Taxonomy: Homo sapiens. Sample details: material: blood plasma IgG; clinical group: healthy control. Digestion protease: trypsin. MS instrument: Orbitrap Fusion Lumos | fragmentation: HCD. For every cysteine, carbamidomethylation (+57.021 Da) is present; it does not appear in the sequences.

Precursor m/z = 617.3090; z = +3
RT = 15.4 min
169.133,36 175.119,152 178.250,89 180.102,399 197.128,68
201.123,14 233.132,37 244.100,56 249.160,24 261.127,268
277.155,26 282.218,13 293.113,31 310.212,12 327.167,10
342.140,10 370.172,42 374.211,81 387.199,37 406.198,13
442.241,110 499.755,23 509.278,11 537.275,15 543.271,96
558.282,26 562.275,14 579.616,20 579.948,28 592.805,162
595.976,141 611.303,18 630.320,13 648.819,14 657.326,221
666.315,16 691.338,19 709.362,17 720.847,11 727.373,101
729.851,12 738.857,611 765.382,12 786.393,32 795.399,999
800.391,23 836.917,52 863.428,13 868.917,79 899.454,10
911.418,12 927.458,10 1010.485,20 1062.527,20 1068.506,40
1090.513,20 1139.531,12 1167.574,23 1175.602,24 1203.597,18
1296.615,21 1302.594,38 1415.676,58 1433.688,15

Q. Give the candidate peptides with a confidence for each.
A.
  LM(ox)IYEVSN(deam)RPSGVPDR	0.99

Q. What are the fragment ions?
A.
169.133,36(?) 175.119,152(y1+) 178.250,89(?) 180.102,399(?) 197.128,68(b2-CH4SO+)
201.123,14(?) 233.132,37(a2+) 244.100,56(?) 249.160,24(internal IY-CO) 261.127,268(b2+)
277.155,26(internal IY) 282.218,13(?) 293.113,31(internal YE) 310.212,12(b3-CH4SO+) 327.167,10(?)
342.140,10(?) 370.172,42(y3-NH3+) 374.211,81(b3+) 387.199,37(y3+) 406.198,13(internal IYE)
442.241,110(y8++) 499.755,23(y9++) 509.278,11(a4+) 537.275,15(b4+) 543.271,96(y10++)
558.282,26(?) 562.275,14(b9++) 579.616,20(y15+++) 579.948,28(y15+++ 13C) 592.805,162(y11++)
595.976,141(prec-CH4SO+++) 611.303,18(prec-H2O+++) 630.320,13(y6+) 648.819,14(y12-NH3++) 657.326,221(y12++)
666.315,16(b5+) 691.338,19(?) 709.362,17(y7-H2O+) 720.847,11(?) 727.373,101(y7+)
729.851,12(y13-H2O++) 738.857,611(y13++) 765.382,12(b6+) 786.393,32(y14-H2O++) 795.399,999(y14++)
800.391,23(?) 836.917,52(y15-CH4SO++) 863.428,13(?) 868.917,79(y15++) 899.454,10(?)
911.418,12(?) 927.458,10(?) 1010.485,20(?) 1062.527,20(?) 1068.506,40(y10-NH3+)
1090.513,20(?) 1139.531,12(?) 1167.574,23(y11-NH3+) 1175.602,24(?) 1203.597,18(?)
1296.615,21(y12-NH3+) 1302.594,38(?) 1415.676,58(?) 1433.688,15(?)